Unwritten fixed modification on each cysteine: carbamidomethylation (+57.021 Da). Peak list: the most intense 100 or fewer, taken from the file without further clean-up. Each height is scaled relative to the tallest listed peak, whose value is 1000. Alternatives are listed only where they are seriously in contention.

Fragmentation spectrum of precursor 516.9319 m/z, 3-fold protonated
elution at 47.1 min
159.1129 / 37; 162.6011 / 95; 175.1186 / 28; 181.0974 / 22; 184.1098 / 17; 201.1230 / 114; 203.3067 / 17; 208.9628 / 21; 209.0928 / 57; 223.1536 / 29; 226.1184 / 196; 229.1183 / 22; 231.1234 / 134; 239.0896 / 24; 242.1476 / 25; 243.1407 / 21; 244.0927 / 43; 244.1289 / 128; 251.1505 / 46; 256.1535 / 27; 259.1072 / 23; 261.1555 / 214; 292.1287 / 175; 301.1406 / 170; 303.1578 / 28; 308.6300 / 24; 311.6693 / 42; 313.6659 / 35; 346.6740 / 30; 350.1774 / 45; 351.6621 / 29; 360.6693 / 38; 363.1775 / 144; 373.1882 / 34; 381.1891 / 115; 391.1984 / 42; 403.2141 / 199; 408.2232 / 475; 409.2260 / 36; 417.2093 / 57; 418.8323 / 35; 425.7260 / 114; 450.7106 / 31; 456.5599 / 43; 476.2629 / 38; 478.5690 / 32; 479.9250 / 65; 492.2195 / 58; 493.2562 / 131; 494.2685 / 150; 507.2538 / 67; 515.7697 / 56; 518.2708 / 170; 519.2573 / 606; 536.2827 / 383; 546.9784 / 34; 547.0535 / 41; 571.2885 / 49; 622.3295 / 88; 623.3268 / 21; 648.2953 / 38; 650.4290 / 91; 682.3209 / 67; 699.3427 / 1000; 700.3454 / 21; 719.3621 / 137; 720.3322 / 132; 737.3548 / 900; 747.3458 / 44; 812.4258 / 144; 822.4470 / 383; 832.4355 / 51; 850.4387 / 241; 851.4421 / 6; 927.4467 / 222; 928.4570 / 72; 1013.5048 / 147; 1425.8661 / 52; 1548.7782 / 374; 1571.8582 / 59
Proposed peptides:
1. DKHIQDLYQFNK (prob. 0.99)
Modifications: none; Theoretical neutral mass: 1547.7732 Da; Share of listed intensity explained: 79%; Cleavages seen: 9 of 11; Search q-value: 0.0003; Observed mass: 1547.774 Da; Residues the ladder does not order: D1-K2, N11-K12
Ions assigned: 261.1555 is y2, 408.2232 is y3, 536.2827 is y4, 699.3427 is y5, 350.1774 is y5++, 812.4258 is y6, 927.4467 is y7, 244.1289 is b2, 381.1891 is b3, 494.2685 is b4, 622.3295 is b5, 311.6693 is b5++, 737.3548 is b6, 850.4387 is b7, 425.7260 is b7++, 1013.5048 is b8, 507.2538 is b8++, 571.2885 is b9++, 391.1984 is y3-NH3, 518.2708 is y4-H2O, 519.2573 is y4-NH3, 682.3209 is y5-NH3, 226.1184 is b2-H2O, 363.1775 is b3-H2O, 476.2629 is b4-H2O, 303.1578 is b5-NH3++, 720.3322 is b6-NH3, 360.6693 is b6-NH3++, 832.4355 is b7-H2O, 417.2093 is b7-NH3++, 822.4470 is a7, 1548.7782 is p, 201.1230 is internal DL-CO, 223.1536 is internal HI-CO, 229.1183 is internal DL, 242.1476 is internal IQ, 244.0927 is internal QD, 251.1505 is internal HI, 292.1287 is internal YQ, 409.2260 is y3 iso1, 700.3454 is y5 iso1, 851.4421 is b7 iso1, 928.4570 is y7 iso1

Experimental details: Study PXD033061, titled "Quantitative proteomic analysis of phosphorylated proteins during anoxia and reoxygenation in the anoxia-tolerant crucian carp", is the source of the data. The material is from Carassius carassius. Experimental condition: material: brain; extract: phosphopeptides (TiO2 enrichment). Proteolysis was carried out with trypsin. MS/MS acquired on Q Exactive.